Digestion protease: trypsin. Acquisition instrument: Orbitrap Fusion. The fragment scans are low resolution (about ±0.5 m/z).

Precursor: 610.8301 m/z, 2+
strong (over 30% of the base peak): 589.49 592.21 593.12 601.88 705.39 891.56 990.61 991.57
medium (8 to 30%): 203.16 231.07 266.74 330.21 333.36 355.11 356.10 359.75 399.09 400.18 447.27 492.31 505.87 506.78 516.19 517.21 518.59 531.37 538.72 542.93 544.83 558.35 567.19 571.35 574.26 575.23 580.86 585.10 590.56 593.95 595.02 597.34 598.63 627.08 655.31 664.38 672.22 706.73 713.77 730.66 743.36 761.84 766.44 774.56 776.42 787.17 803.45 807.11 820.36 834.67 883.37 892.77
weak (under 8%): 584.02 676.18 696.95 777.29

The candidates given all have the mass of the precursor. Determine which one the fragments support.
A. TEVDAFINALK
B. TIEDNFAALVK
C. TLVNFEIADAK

A - TEVDAFINALK. Matched b and y fragment ions: 8 for A, 1 for B and 3 for C.

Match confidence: 0.98
Explained peaks:
203.16 a2
231.07 b2
330.21 b3
516.19 b5
558.35 y5
601.88 parent-H2O(2+)
705.39 y6
776.42 b7 or y7
891.56 y8
990.61 y9
991.57 y9 iso1